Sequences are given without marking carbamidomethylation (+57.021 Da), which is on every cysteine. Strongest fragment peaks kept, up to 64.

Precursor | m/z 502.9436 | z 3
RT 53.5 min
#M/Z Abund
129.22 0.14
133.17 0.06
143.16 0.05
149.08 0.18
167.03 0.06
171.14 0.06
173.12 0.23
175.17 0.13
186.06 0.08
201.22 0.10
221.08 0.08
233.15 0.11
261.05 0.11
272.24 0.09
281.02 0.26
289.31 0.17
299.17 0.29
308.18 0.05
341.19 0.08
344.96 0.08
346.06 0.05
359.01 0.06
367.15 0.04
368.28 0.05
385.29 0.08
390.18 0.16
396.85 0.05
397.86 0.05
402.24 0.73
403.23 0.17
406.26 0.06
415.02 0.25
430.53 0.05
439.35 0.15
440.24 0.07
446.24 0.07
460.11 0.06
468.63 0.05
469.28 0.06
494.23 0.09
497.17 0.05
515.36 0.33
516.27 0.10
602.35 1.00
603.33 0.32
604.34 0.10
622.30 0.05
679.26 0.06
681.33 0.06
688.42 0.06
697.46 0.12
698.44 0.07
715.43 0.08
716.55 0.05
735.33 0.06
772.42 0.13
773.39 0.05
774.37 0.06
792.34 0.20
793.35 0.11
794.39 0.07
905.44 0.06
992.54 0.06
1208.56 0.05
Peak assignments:
175.17,y(1) +R
289.31,y(2) +N
402.24,y(3) +L
515.36,y(4) +I
602.35,y(5) +S
715.43,y(6) +L
772.42,y(7) +G
1208.56,y(10) +FCE
171.14,b(2) +LG
299.17,b(3) +K
446.24,b(4) +F
735.33,b(6) +CE
368.28,b(6)^2+
792.34,b(7) +G
396.85,b(7)^2+
905.44,b(8) +L
992.54,b(9) +S
385.29,y(3)-NH3
688.42,y(12)-H2O^2+
774.37,b(7)-H2O
143.16,a(2)
697.46,y(12)^2+ or y(6)-H2O
403.23,y(3) isotope
516.27,y(4) isotope
603.33,y(5) isotope
716.55,y(6) isotope
773.39,y(7) isotope
793.35,b(7) isotope
Match: LGKFCEGLSILNR
Assignment confidence: confident
Modifications: only the fixed ones | Calculated mass: 1505.8024 Da | Cleavages seen: 10 of 12 | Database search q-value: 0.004 | Specificity: one end was not made by the enzyme | Order taken from the database: L1-G2, C5-E6

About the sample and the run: The sample under study is from Sus scrofa domesticus. Digestion of the proteins employed trypsin. Fragmentation mode: HCD. Fragments were measured at unit resolution, so match them within 0.5 m/z.